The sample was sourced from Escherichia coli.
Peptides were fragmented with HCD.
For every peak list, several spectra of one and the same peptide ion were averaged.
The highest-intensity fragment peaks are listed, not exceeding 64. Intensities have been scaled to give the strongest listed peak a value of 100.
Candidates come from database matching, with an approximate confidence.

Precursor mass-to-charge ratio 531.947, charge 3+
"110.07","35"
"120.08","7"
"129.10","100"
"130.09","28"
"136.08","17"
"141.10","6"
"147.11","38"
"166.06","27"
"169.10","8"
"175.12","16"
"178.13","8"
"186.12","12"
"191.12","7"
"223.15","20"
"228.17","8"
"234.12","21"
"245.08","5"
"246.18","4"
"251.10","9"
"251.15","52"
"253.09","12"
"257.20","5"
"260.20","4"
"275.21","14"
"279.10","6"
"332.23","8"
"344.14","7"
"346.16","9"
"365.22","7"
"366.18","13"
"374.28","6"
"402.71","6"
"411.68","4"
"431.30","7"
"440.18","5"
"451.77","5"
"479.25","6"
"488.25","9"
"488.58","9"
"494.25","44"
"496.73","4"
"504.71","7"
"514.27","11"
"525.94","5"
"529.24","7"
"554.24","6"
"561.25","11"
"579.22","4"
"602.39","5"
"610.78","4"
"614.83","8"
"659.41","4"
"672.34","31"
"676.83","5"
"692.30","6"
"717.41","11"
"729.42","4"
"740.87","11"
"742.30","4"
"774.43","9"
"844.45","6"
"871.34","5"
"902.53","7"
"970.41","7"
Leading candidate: LHDYYK(cam)DEVVKK
Confidence: about even, 60%
Close rivals: LHDYYKD(cam)EVVKK, less likely, 35%; LHDYYKDE(cam)VVKK, less likely, 5%
Same sequence; the site is what is uncertain.
Interpreted peaks, taking the likeliest candidate:
mz,ion
147.11,y1
275.21,y2
374.28,y3
602.39,y5
717.41,y6
902.53,y7
451.77,y7(2+)
614.83,y9(2+)
672.34,y10(2+)
740.87,y11(2+)
494.25,y11(3+)
251.15,b2
366.18,b3
529.24,b4
692.30,b5
496.73,b7(2+)
561.25,b8(2+)
610.78,b9(2+)
129.10,y1-H2O
130.09,y1-NH3
257.20,y2-H2O
223.15,a2
525.94,parent-H2O(3+)
228.17,internal-VK
245.08,internal-DE
251.10,internal-DY-CO
253.09,internal-HD
279.10,internal-DY
344.14,internal-DEV
579.22,internal-HDYY
110.07,Imm-H
136.08,Imm-Y